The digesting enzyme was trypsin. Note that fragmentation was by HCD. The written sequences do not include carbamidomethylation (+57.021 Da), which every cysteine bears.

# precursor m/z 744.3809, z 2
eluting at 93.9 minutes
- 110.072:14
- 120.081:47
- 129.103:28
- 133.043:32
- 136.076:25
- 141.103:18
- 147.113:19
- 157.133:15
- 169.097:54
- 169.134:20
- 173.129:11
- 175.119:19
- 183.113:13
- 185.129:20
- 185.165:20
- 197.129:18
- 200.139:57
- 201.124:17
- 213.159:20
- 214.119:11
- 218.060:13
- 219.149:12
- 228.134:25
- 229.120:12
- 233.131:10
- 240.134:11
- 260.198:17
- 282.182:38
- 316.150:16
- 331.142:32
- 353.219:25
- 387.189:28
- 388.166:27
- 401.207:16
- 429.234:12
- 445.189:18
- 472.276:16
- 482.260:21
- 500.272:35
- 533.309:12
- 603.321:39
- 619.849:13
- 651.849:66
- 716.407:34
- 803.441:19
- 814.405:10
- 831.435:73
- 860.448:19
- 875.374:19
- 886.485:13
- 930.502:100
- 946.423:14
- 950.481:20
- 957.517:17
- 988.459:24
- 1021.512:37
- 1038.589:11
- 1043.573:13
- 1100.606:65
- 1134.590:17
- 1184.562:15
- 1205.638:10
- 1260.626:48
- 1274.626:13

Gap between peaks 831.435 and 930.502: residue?
gap=99.067; residue=valine (V); residue mass=99.068

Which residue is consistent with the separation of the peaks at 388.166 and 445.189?
Measured gap 57.023 versus residue mass 57.021: a match to glycine (G).

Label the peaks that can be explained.
175.119,y1 +R
603.321,y6
716.407,y7 +I
831.435,y8 +D
930.502,y9 +V
1100.606,y11 +GI
228.134,b2 +NL
388.166,b3 +C
445.189,b4 +G
814.405,y8-NH3
200.139,a2
331.142,internal LCG
133.043,imm C(cam)

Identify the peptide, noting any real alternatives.
NLCGIVDIGSNGIR (confidence 90%)

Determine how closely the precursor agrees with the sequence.
-6.0 ppm, based on a calculated m/z of 744.3854.

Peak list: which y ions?
y1, y6, y7, y8, y9 and y11.

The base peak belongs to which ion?
The ion y9 gives the peak at m/z 930.502; it corresponds to the last 9 residues (VDIGSNGIR), charge 1+.

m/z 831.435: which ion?
The ion at m/z 831.435 is y8, corresponding to the last 8 residues (DIGSNGIR), charge 1+.